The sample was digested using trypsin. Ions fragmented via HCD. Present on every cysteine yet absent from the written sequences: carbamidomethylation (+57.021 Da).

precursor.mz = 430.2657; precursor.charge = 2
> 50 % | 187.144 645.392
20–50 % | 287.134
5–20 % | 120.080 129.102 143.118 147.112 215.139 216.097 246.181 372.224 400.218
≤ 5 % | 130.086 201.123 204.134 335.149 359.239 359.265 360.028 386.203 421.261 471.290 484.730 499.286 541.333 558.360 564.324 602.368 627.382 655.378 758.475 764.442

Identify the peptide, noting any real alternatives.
{"TLSQAIVK": "almost certain"}

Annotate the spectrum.
129.102: y1-H2O
130.086: y1-NH3
147.112: y1
187.144: a2
201.123: internal LS
215.139: b2
216.097: internal SQ
246.181: y2
287.134: internal SQA
359.265: y3
400.218: internal LSQA
421.261: parent-H2O²⁺
541.333: y5-NH3
558.360: y5
627.382: y6-H2O
645.392: y6
758.475: y7

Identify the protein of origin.
U2 snRNP-associated SURP motif-containing protein (U2SURP, O15042), residues 411 to 418.

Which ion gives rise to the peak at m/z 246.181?
What appears at m/z 246.181 is y2, namely the last 2 residues (VK), charge 1+.

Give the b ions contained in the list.
b2.